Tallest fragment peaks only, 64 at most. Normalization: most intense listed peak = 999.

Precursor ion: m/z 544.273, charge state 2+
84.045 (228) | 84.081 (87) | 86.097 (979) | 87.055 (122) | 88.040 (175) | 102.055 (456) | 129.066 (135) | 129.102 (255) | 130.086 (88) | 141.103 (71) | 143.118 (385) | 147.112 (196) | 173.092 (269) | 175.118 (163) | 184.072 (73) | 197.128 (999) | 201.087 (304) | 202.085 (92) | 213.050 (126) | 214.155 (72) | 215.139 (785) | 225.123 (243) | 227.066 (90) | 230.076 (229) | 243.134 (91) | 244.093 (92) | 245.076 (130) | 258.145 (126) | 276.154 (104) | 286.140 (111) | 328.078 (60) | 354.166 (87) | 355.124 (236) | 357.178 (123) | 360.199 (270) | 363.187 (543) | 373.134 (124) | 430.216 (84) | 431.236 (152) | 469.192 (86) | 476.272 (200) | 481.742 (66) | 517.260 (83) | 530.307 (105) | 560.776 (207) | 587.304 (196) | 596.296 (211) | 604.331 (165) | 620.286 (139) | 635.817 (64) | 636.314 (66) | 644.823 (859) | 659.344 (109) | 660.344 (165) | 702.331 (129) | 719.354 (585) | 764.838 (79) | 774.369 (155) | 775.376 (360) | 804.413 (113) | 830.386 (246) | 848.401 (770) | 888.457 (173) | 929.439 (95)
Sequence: AEIDEVAQGR
Certainty: secure
Next best: nothing close
Elemental formula: C44H74N14O18
Theoretical neutral mass: 1086.5306 Da
Protein: Glycine dehydrogenase (decarboxylating) (gcvP, A0A9R0NTK0)
Position in protein: 849-858
Species: Amycolatopsis mediterranei
Stretches of unproven order: A1-E2, Q8-G9
Peak assignments:
84.045 (228) (imm. E-H2O) | 84.081 (87) (n/a) | 86.097 (979) (imm. L/I) | 87.055 (122) (n/a) | 88.040 (175) (imm. D) | 102.055 (456) (imm. E) | 129.066 (135) (n/a) | 129.102 (255) (n/a) | 130.086 (88) (n/a) | 141.103 (71) (n/a) | 143.118 (385) (n/a) | 147.112 (196) (n/a) | 173.092 (269) (a2) | 175.118 (163) (y1) | 184.072 (73) (n/a) | 197.128 (999) (n/a) | 201.087 (304) (b2) | 202.085 (92) (n/a) | 213.050 (126) (n/a) | 214.155 (72) (n/a) | 215.139 (785) (n/a) | 225.123 (243) (n/a) | 227.066 (90) (n/a) | 230.076 (229) (n/a) | 243.134 (91) (n/a) | 244.093 (92) (n/a) | 245.076 (130) (n/a) | 258.145 (126) (n/a) | 276.154 (104) (n/a) | 286.140 (111) (n/a) | 328.078 (60) (n/a) | 354.166 (87) (n/a) | 355.124 (236) (n/a) | 357.178 (123) (n/a) | 360.199 (270) (y3) | 363.187 (543) (n/a) | 373.134 (124) (n/a) | 430.216 (84) (n/a) | 431.236 (152) (y4) | 469.192 (86) (n/a) | 476.272 (200) (n/a) | 481.742 (66) (n/a) | 517.260 (83) (n/a) | 530.307 (105) (y5) | 560.776 (207) (n/a) | 587.304 (196) (n/a) | 596.296 (211) (n/a) | 604.331 (165) (n/a) | 620.286 (139) (n/a) | 635.817 (64) (n/a) | 636.314 (66) (n/a) | 644.823 (859) (n/a) | 659.344 (109) (y6) | 660.344 (165) (n/a) | 702.331 (129) (n/a) | 719.354 (585) (n/a) | 764.838 (79) (n/a) | 774.369 (155) (y7) | 775.376 (360) (n/a) | 804.413 (113) (n/a) | 830.386 (246) (n/a) | 848.401 (770) (n/a) | 888.457 (173) (n/a) | 929.439 (95) (n/a)

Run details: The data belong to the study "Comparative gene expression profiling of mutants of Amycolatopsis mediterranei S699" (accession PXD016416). Source species: Amycolatopsis mediterranei S699. Proteome profiling compares wild type Amycolatopsis mediterranei S699 with the mutant DCO#34, which produces 24-desmethylrifamycin B, at 42 h and 96 h of growth to study how rifamycin and its analog are made. A strain that does not produce the analog serves as negative control. Conditions of this sample: material: cells. Enzymatic digestion was performed using trypsin. The instrument was Q Exactive.